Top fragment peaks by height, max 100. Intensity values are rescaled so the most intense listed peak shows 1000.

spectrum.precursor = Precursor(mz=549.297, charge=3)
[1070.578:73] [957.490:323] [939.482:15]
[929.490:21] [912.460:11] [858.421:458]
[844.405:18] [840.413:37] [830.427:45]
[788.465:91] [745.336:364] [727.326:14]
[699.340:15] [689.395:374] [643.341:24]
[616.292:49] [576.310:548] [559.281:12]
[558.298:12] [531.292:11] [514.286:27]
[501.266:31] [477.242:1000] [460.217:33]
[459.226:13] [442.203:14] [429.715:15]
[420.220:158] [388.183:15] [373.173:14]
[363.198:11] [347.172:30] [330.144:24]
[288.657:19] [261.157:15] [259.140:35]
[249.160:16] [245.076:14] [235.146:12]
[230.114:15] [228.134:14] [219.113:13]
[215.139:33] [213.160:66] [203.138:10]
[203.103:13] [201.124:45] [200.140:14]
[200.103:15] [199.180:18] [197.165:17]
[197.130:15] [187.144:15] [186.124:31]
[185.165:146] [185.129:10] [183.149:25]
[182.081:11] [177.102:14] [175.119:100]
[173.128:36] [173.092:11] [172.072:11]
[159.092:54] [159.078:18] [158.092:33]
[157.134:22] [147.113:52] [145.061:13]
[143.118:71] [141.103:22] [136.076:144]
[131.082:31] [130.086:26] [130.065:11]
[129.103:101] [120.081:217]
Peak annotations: y1 175.119; y3 363.198; y4 420.220; y5 477.242; y6 576.310; y6^2 288.657; y7 689.395; y8 788.465; b1 186.124; b3 388.183; b4 501.266; b5 616.292; b6 745.336; b6^2 373.173; b7 858.421; b7^2 429.715; b8 957.490; b9 1070.578; y1-NH3 158.092; y2-NH3 259.140; y5-H2O 459.226; y5-NH3 460.217; y6-H2O 558.298; y6-NH3 559.281; b6-H2O 727.326; b7-H2O 840.413; b8-H2O 939.482; a7 830.427; a8 929.490; internal-GS 145.061; internal-IV-CO 185.165; internal-IV 213.160; internal-DE 245.076
Candidate: (cam)-KSDIDEIVLVGGSTR - 35%; or K(cam)SDIDEIVLVGGSTR - 25%; or KSD(cam)IDEIVLVGGSTR - 20%
Neutral mass: 1644.869 Da

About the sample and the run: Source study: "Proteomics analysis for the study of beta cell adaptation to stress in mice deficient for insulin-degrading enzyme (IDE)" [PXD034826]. The sample comes from Mus musculus. Conditions of this sample: strain: NOD; material: pancreatic islets. The sample was digested using trypsin. The mass spectrometer was timsTOF. Processing: isotope clusters collapsed and converted to charge 1; other peaks left as measured.